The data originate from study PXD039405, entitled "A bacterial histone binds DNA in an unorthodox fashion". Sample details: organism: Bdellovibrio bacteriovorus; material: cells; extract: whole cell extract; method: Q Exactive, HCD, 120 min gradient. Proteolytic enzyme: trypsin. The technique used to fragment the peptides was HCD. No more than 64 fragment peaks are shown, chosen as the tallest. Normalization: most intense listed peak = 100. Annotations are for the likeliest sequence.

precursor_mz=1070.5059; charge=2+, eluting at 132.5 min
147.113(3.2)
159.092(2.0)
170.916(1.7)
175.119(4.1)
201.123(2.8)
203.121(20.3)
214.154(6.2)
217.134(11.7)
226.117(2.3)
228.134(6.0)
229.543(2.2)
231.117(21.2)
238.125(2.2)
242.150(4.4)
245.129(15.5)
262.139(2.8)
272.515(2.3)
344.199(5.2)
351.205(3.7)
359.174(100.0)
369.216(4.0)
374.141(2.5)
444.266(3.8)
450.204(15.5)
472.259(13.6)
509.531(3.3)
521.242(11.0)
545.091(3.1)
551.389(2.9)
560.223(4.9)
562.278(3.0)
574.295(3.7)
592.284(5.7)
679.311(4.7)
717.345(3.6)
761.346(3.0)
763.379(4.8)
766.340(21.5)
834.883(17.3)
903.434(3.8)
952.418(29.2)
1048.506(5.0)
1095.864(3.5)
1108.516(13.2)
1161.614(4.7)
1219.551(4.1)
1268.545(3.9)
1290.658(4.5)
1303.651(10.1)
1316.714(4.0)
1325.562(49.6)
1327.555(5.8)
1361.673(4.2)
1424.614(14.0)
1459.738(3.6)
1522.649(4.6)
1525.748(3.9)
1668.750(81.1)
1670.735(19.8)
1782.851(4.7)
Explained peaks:
| m/z | ion |
|---|---|
| 147.113 | y1 +K |
| 262.139 | y2 +D |
| 450.204 | y4 +GM |
| 521.242 | y5 +A |
| 592.284 | y6 +A |
| 679.311 | y7 +S |
| 766.340 | y8 +S |
| 952.418 | y9 +W |
| 1108.516 | y11 +GV |
| 1268.545 | y12 +C(+57.02) |
| 1325.562 | y13 +G |
| 1424.614 | y14 +V |
| 1668.750 | y16 +PF |
| 834.883 | y16++ |
| 231.117 | b2 +MV |
| 359.174 | b3 +Q |
| 472.259 | b4 +L |
| 203.121 | a2 |
| 444.266 | a4 |
| 214.154 | int. QL-CO |
| 217.134 | int. PF-CO |
| 228.134 | int. VQ |
| 242.150 | int. QL |
| 245.129 | int. PF |
| 344.199 | int. PFV |
| 159.092 | immonium W |
Top candidate: MVQLPFVGC(+57.02)GVWSSAAGMDK
Certainty: 99%
PTMs: carbamidomethylation on C9 | Elemental formula: C94H146N24O27S3 | Calculated monoisotopic mass: 2138.9951 Da | Error: +1.0 ppm | Intensity explained: 77% | Bonds covered: 15 of 19 | Species: Bdellovibrio bacteriovorus | Observed mass: 2138.997 Da | Order not shown by the fragments: M1-V2, P5-F6, G10-V11, G17-M18